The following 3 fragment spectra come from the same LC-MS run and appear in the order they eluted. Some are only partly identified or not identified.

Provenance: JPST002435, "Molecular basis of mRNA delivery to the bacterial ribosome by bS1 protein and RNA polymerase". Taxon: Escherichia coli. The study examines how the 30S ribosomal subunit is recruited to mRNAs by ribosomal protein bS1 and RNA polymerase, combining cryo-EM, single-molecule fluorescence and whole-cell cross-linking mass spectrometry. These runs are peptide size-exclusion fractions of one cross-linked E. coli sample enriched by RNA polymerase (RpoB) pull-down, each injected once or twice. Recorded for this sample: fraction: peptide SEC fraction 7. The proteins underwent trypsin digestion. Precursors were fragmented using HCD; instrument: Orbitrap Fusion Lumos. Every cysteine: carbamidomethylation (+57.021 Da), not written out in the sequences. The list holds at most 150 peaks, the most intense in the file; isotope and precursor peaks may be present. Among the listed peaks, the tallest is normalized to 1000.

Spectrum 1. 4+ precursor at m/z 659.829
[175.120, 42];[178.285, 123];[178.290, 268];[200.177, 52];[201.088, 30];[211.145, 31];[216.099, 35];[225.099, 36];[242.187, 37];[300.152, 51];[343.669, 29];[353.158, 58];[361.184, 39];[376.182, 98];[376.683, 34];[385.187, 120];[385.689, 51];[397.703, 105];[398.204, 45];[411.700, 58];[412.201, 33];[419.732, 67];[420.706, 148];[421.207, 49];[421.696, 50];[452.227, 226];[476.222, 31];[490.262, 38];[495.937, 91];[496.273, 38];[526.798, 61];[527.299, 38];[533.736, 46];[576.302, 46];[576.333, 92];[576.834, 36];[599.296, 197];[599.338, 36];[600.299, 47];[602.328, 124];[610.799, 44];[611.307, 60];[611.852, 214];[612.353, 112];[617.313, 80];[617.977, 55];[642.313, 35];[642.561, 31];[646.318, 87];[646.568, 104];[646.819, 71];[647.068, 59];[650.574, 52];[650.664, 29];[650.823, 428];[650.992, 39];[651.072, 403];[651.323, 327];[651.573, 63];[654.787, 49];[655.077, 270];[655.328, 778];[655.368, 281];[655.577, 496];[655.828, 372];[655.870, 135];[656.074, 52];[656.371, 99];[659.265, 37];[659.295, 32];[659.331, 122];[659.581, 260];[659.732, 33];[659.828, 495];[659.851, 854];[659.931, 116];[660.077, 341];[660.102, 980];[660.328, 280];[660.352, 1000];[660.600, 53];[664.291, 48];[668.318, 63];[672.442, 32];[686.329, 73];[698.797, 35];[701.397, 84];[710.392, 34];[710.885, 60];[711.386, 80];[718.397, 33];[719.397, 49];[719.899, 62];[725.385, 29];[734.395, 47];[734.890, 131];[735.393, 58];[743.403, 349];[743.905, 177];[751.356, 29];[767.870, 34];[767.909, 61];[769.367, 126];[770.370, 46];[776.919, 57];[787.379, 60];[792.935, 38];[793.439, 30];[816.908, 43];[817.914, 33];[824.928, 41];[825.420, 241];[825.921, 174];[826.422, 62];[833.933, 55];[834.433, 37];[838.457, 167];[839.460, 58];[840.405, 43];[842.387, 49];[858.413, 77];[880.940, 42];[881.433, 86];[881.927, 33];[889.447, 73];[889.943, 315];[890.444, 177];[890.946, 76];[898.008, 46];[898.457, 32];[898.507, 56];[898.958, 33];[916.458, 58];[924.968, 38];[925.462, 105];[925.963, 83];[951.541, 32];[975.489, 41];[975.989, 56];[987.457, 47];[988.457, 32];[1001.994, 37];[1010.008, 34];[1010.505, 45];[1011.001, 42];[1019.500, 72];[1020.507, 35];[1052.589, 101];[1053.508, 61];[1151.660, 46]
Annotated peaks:
175.120 → y1 +R
361.184 → y3 +GE
602.328 → y5 +LQ
701.397 → y6 +V
838.457 → y7 +H
419.732 → y7++
951.541 → y8 +I
1052.589 → y9 +T
526.798 → y9++
1151.660 → y10 +V
576.333 → y10++
611.852 → y11++ +A
655.368 → y12++ +S
719.397 → y13++ +Q
767.909 → y14++ +N(-17.03)
825.420 → y15++ +D
889.943 → y16++ +E
925.462 → y17++ +A
617.313 → y17+++
975.989 → y18++ +T
650.992 → y18+++
1019.500 → y19++ +S
225.099 → b2 +HS
353.158 → b3 +Q
452.227 → b4 +V
599.296 → b5 +F
300.152 → b5++
686.329 → b6 +S
343.669 → b6++
787.379 → b7 +T
858.413 → b8 +A
987.457 → b9 +E
664.291 → b12++ +DN(-17.03)Q
710.392 → y13-H2O++
710.885 → y13-NH3++
816.908 → y15-NH3++
880.940 → y16-H2O++
881.433 → y16-NH3++
916.458 → y17-H2O++
668.318 → b6-H2O
769.367 → b7-H2O
385.187 → b7-H2O++
840.405 → b8-H2O
420.706 → b8-H2O++
698.797 → b13-H2O++
655.328 → p-H2O++++
659.828 → p++++
201.088 → int. AE
216.099 → int. SQ
385.689 → b7-H2O++ isotope
421.207 → b8-H2O++ isotope
527.299 → y9++ isotope
576.834 → y10++ isotope
600.299 → b5 isotope
612.353 → y11++ isotope
655.577 → p-H2O++++ isotope
655.828 → p-H2O++++ 2nd isotope
655.870 → y12++ isotope
656.074 → p-H2O++++ 3rd isotope
656.371 → y12++ 2nd isotope
660.077 → p++++ isotope
660.328 → p++++ 2nd isotope
711.386 → y13-NH3++ isotope
719.899 → y13++ isotope
770.370 → b7-H2O isotope
825.921 → y15++ isotope
826.422 → y15++ 2nd isotope
839.460 → y7 isotope
881.927 → y16-NH3++ isotope
890.444 → y16++ isotope
890.946 → y16++ 2nd isotope
925.963 → y17++ isotope
988.457 → b9 isotope
Potential peptides:
- HSQVFSTAEDN(-17.03)QSAVTIHVLQGER (outside chance)
- HSQVFSTAEDNQ(-17.03)SAVTIHVLQGER (outside chance)
Precursor neutral mass: 2635.287 Da

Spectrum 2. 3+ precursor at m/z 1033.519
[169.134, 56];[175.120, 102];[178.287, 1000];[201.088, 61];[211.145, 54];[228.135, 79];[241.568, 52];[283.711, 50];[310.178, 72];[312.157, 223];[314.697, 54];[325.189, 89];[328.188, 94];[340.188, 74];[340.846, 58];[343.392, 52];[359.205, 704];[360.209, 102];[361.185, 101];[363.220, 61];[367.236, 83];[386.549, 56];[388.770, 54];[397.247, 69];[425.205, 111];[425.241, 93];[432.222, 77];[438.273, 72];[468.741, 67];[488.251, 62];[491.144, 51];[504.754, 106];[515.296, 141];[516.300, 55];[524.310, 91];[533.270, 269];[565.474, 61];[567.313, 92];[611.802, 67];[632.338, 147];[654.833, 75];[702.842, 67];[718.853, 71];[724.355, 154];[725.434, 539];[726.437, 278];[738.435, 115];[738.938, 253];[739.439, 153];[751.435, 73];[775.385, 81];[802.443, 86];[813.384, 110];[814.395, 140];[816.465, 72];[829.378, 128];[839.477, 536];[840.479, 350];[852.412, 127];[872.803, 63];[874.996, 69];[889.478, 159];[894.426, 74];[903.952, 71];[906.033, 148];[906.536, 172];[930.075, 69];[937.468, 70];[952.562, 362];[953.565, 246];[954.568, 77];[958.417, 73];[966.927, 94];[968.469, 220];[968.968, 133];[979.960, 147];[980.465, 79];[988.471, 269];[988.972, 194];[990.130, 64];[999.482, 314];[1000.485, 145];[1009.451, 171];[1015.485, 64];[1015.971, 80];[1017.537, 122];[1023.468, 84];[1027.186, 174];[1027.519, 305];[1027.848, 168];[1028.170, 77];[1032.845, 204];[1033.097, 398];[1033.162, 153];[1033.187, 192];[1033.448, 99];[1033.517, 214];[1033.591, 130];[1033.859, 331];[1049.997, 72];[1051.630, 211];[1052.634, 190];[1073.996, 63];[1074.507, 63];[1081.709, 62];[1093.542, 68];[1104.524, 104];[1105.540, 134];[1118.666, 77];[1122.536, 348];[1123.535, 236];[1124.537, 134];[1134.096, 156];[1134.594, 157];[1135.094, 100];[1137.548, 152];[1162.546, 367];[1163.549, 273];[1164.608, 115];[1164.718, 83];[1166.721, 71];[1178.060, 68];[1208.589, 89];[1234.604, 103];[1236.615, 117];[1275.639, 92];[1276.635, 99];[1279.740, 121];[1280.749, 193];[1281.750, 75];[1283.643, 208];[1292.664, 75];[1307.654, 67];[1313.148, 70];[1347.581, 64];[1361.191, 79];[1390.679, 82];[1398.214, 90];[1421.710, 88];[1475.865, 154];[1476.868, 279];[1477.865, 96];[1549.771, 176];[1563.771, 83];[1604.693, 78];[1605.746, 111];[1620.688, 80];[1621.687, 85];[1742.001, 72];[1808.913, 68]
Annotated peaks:
175.120 → y1 +R
361.185 → y3 +GE
432.222 → y4 +A
533.270 → y5 +T
632.338 → y6 +V
802.443 → y8 +GL
889.478 → y9 +S
1017.537 → y10 +Q
1164.608 → y11 +F
1292.664 → y12 +Q
1421.710 → y13 +E
937.468 → b8
504.754 → b9++ +A
1137.548 → b10 +E
1236.615 → b11 +V
1307.654 → b12 +A
718.853 → b13++ +E
1549.771 → b14 +I
903.952 → b16++ +QE
1105.540 → b19++ +QFQ
1283.643 → b23++
1275.639 → y12-NH3
702.842 → y13-NH3++
1033.517 → p+++
1033.859 → p+++ isotope
1276.635 → y12-NH3 isotope
Potential peptides:
- HE(+14.02)IISE(+14.02)AEAEVAEIQEQFQSGLVTAGER (outside chance)
- HE(+14.02)IISEAE(+14.02)AEVAEIQEQFQSGLVTAGER (outside chance)
- HEIISE(+14.02)AE(+14.02)AEVAEIQEQFQSGLVTAGER (outside chance)
Precursor neutral mass: 3097.535 Da

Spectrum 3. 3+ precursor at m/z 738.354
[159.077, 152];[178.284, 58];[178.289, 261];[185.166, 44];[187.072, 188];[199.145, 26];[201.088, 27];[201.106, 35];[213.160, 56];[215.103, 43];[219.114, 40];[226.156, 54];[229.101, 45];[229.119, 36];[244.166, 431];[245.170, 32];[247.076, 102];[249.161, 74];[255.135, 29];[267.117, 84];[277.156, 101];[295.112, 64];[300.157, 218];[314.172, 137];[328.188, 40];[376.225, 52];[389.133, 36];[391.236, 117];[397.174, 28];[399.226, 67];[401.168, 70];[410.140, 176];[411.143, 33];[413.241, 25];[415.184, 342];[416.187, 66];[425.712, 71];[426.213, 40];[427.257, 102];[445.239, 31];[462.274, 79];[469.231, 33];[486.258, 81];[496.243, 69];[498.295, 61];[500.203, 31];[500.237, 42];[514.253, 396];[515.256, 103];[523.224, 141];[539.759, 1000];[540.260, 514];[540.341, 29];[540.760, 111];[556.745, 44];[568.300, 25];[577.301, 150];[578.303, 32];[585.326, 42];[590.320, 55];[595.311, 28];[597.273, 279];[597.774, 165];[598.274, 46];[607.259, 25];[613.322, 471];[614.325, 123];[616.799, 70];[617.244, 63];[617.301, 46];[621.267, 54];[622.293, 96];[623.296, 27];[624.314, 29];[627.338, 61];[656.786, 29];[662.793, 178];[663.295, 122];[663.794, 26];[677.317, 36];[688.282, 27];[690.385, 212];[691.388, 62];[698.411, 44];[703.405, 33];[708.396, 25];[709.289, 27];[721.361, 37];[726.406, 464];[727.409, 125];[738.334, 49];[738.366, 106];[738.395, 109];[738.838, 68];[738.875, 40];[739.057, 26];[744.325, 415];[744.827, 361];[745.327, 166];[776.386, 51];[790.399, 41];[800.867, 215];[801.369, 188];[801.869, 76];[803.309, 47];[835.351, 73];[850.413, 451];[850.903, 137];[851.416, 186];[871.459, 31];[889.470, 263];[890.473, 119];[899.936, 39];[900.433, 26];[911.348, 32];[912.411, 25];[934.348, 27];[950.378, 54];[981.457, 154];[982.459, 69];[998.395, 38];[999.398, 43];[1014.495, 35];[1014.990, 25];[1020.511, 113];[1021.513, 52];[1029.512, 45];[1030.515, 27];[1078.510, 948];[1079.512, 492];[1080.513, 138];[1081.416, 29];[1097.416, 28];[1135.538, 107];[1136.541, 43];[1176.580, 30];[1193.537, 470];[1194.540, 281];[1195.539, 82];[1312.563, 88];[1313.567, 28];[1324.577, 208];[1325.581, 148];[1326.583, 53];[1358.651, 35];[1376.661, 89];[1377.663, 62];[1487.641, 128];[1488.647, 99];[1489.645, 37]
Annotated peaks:
244.166 → y2 +PK
391.236 → y3 +F
462.274 → y4 +A
577.301 → y5 +D
690.385 → y6 +L
850.413 → y7 +C
425.712 → y7++
981.457 → y8 +M
1078.510 → y9 +P
539.759 → y9++
1193.537 → y10 +D
597.273 → y10++
1324.577 → y11 +M
662.793 → y11++
1487.641 → y12 +Y
744.325 → y12++
800.867 → y13++ +L
899.936 → y15++ +VV
187.072 → b2 +DA
300.157 → b3 +L
415.184 → b4 +D
514.253 → b5 +V
613.322 → b6 +V
726.406 → b7 +L
889.470 → b8 +Y
1020.511 → b9 +M
1135.538 → b10 +D
226.156 → y2-H2O
397.174 → b4-H2O
496.243 → b5-H2O
595.311 → b6-H2O
708.396 → b7-H2O
871.459 → b8-H2O
159.077 → a2
486.258 → a5
585.326 → a6
698.411 → a7
185.166 → int. VL-CO
199.145 → int. VV
201.106 → int. PM-CO
213.160 → int. VL
215.103 → int. DV
219.114 → int. AF
229.101 → int. PM
229.119 → int. LD
247.076 → int. MD
249.161 → int. LY-CO
267.117 → int. YM-CO
277.156 → int. LY
295.112 → int. YM
314.172 → int. DVV
328.188 → int. LDV
376.225 → int. VLY
389.133 → int. PMC
399.226 → int. ALDV
410.140 → int. YMD
427.257 → int. LDVV
523.224 → int. LYMD
617.244 → int. PMCLD
688.282 → int. PMCLDA
245.170 → y2 isotope
411.143 → int. YMD isotope
416.187 → b4 isotope
426.213 → y7++ isotope
515.256 → b5 isotope
540.260 → y9++ isotope
540.760 → y9++ 2nd isotope
578.303 → y5 isotope
597.774 → y10++ isotope
598.274 → y10++ 2nd isotope
614.325 → b6 isotope
663.295 → y11++ isotope
663.794 → y11++ 2nd isotope
691.388 → y6 isotope
727.409 → b7 isotope
744.827 → y12++ isotope
745.327 → y12++ 2nd isotope
801.369 → y13++ isotope
801.869 → y13++ 2nd isotope
851.416 → y7 isotope
890.473 → b8 isotope
900.433 → y15++ isotope
982.459 → y8 isotope
1021.513 → b9 isotope
1079.512 → y9 isotope
1080.513 → y9 2nd isotope
1136.541 → b10 isotope
1194.540 → y10 isotope
1195.539 → y10 2nd isotope
1325.581 → y11 isotope
1326.583 → y11 2nd isotope
1488.647 → y12 isotope
1489.645 → y12 2nd isotope
Potential peptides:
- DALDVVLYMDPMCLDAFPK (secure)
Precursor neutral mass: 2212.040 Da
Stretches of unproven order: D1-A2, P18-K19